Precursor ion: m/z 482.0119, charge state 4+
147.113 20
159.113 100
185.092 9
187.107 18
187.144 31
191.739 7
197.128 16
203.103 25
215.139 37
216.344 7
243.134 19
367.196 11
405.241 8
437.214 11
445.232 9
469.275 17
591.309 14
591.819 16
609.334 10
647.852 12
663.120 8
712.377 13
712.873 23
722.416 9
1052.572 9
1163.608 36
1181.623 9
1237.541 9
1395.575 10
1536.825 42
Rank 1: SVTTIEIEDSKINKGYK 99%
PTMs: none
Chemical formula: C84H141N21O30
Theoretical neutral mass: 1924.0153 Da
Mass error: +1.6 ppm
From protein: Flagellin biosynthesis protein FlgD (Fjoh_4068, A5FCJ7)
Protein positions: 96-112
Organism: Flavobacterium johnsoniae
Neutral mass: 1924.018 Da
Peaks accounted for: 147.113 [y1]; 159.113 [a2]; 185.092 [internal TT-H2O]; 187.107 [b2]; 187.144 [internal TI-CO]; 197.128 [internal TI-H2O]; 203.103 [internal TT]; 215.139 [internal TI]; 243.134 [internal IE]; 367.196 [y3]; 445.232 [internal TTIE]; 469.275 [y8++]; 591.309 [y10++]; 609.334 [y5]; 647.852 [y11++]; 712.377 [y12++]; 722.416 [y6]; 1052.572 [y9]; 1163.608 [y10-H2O]; 1181.623 [y10]; 1536.825 [y13]

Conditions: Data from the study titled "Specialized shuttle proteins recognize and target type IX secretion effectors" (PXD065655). Sample organism: Flavobacterium johnsoniae. Experimental condition: strain: CJ1827 (streptomycin-resistant derivative of ATCC 17061); material: cell lysate; medium: Casitone Yeast Extract (CYE); extract: anti-GFP co-immunoprecipitation after DSSO cross-linking. Proteolysis: trypsin. The spectra were recorded on Q Exactive Plus. Processing: isotope clusters collapsed and converted to charge 1; other peaks left as measured.